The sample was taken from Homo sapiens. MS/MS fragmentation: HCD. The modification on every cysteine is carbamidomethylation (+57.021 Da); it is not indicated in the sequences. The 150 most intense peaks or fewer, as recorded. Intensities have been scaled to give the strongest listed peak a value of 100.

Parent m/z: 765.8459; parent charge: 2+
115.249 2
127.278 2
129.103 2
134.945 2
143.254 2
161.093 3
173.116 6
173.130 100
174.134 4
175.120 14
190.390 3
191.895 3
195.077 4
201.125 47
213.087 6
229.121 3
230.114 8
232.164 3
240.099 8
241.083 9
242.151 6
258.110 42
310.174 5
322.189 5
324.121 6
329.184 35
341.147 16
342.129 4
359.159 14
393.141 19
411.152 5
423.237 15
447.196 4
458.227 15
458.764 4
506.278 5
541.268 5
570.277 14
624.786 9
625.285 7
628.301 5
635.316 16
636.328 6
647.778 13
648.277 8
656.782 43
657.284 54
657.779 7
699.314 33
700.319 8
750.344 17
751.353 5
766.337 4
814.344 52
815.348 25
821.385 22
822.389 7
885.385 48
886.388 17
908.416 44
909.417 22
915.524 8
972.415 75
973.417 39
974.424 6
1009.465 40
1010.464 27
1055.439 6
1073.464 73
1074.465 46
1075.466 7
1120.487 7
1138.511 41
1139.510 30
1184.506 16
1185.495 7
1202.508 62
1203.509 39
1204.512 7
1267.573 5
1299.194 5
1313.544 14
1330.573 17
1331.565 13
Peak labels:
- 173.130: a2
- 972.415: y8
- 1073.464: y9
- 1202.508: y10
- 657.284: y11-H2O 2+ 13C
- 814.344: y6
- 885.385: y7
- 201.125: b2
- 1074.465: y9 13C
- 908.416: y8-CH4SO
- 656.782: y11-H2O 2+
- 258.110: int(QE)
- 1138.511: y10-CH4SO
- 1009.465: y9-CH4SO
- 1203.509: y10 13C
- 973.417: y8 13C
- 329.184: b3
- 699.314: y5
- 1139.510: y10-CH4SO 13C
- 1010.464: y9-CH4SO 13C
- 815.348: y6 13C
- 821.385: y7-CH4SO
- 909.417: y8-CH4SO 13C
- 1330.573: y11
- 886.388: y7 13C
- 750.344: y6-CH4SO
- 1184.506: y10-H2O
- 635.316: y5-CH4SO
- 341.147: int(QET-H2O)
- 458.227: b4
- 423.237: y3
- 570.277: y4
- 175.120: y1
- 359.159: int(QET)
- 1313.544: y11-NH3
- 1331.565: y11 13C
- 240.099: int(QE-H2O)
- 230.114: int(QE-CO)
- 700.319: y5 13C
- 1204.512: y10 13C2
- 1075.466: y9 13C2
- 822.389: y7-CH4SO 13C
- 242.151: int(LQ)
- 974.424: y8 13C2
- 628.301: b6-H2O
- 506.278: y4-CH4SO
- 751.353: y6-CH4SO 13C
- 541.268: b5-H2O
- 322.189: y2
- 174.134: a2 13C
Interpretation: SLQETSADEM(ox)TFR - confident, 99%
Modifications: oxidation on M10
Chemical formula: C62H99N17O26S
Source protein: Ermin (ERMN, Q8TAM6)
Order taken from the database: S1-L2